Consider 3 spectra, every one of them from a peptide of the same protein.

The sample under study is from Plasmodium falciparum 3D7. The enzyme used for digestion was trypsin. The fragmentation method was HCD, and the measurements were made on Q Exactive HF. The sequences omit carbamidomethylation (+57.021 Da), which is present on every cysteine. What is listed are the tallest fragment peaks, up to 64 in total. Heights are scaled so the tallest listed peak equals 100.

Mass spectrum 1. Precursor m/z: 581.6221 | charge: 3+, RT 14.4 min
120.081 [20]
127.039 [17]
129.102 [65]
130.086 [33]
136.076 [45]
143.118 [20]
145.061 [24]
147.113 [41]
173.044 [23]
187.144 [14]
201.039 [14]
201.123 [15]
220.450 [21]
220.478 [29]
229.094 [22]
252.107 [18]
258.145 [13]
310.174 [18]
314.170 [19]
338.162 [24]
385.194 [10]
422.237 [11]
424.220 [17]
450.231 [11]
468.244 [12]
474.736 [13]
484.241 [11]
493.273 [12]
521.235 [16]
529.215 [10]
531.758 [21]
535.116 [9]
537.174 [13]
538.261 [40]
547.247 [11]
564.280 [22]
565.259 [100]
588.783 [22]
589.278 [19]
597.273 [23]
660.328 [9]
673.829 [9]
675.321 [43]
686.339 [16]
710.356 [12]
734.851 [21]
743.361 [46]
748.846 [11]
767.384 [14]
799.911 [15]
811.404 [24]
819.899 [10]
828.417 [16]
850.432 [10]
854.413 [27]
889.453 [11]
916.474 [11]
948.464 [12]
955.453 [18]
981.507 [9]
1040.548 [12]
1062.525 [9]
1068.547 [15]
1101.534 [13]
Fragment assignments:
* 129.102 = y1-H2O
* 130.086 = y1-NH3
* 136.076 = imm(Y)
* 145.061 = b2
* 147.113 = y1
* 229.094 = NN internal
* 252.107 = HN internal
* 258.145 = b3
* 310.174 = y2
* 338.162 = y5^2+
* 385.194 = NNR internal
* 424.220 = y3
* 521.235 = y4-NH3
* 529.215 = HNNY internal
* 538.261 = y4
* 564.280 = PDTLH internal
* 660.328 = b12^2+
* 675.321 = y5
* 686.339 = y11^2+
* 734.851 = y12-NH3^2+
* 743.361 = y12^2+
* 799.911 = y13^2+
* 819.899 = y14-NH3^2+
* 828.417 = y14^2+
* 854.413 = b8
* 889.453 = y7
* 955.453 = b9
* 1040.548 = a10
* 1068.547 = b10
* 1101.534 = y9
Match: SGLNNRPDTLHNNYK
Confidence: high
Alternative assignments: -

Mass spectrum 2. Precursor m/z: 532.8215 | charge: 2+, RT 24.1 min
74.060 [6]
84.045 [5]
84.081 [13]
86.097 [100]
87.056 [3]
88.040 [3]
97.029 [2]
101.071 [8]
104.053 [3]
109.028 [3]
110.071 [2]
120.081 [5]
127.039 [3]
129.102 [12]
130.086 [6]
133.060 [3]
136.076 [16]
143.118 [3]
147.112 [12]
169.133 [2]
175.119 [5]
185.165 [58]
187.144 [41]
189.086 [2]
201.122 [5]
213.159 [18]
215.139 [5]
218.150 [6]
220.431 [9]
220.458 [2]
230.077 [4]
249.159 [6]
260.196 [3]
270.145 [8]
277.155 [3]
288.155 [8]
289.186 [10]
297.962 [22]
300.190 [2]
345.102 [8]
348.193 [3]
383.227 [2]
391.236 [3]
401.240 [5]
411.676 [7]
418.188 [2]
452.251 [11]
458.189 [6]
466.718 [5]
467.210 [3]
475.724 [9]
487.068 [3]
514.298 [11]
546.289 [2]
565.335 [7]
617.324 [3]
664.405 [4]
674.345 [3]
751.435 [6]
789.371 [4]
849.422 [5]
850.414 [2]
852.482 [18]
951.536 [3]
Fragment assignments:
* 74.060 = imm(T)
* 84.081 = imm(K-NH3)
* 86.097 = imm(L/I)
* 129.102 = y1-H2O
* 130.086 = y1-NH3
* 136.076 = imm(Y)
* 147.112 = y1
* 185.165 = a2
* 189.086 = TS internal
* 201.122 = y2-NH3
* 213.159 = b2
* 218.150 = y2
* 249.159 = LY-CO internal
* 270.145 = VTS-H2O internal
* 277.155 = LY internal
* 288.155 = VTS internal
* 289.186 = y3
* 300.190 = SVL internal
* 348.193 = LYA internal
* 383.227 = b4-H2O
* 401.240 = b4
* 452.251 = y4
* 565.335 = y5
* 664.405 = y6
* 751.435 = y7
* 852.482 = y8
Match: IVTSVLYAAK
Confidence: high
Alternative assignments: -

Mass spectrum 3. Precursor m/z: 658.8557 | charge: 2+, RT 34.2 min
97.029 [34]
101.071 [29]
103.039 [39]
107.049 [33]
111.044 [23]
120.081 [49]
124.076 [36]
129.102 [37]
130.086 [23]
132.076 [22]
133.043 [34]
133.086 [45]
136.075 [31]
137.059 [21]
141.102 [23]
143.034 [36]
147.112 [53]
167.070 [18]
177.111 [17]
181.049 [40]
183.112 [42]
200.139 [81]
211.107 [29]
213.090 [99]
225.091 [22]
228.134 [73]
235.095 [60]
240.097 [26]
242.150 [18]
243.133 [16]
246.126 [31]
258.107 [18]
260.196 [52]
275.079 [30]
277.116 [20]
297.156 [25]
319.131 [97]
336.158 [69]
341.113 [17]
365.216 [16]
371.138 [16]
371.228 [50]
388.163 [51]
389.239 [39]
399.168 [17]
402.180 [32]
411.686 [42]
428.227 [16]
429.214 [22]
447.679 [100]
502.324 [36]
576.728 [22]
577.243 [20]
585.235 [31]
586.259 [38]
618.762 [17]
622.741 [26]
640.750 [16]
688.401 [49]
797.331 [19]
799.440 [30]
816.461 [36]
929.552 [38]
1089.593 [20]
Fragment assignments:
* 101.071 = imm(Q)
* 129.102 = y1-H2O
* 130.086 = y1-NH3
* 133.043 = imm(C(cam))
* 147.112 = y1
* 200.139 = a2
* 211.107 = b2-NH3
* 228.134 = b2
* 260.196 = y2
* 371.138 = b3-NH3
* 371.228 = y3-H2O
* 388.163 = b3
* 389.239 = y3
* 402.180 = CLQ internal
* 428.227 = LQW internal
* 429.214 = WIE internal
* 502.324 = y4
* 688.401 = y5
* 799.440 = y6-NH3
* 816.461 = y6
* 929.552 = y7
Match: INCLQWIELK
Confidence: high
Alternative assignments: -

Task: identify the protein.
Vacuolar protein sorting-associated protein 9, putative (PF3D7_0815800, Q8IAZ5).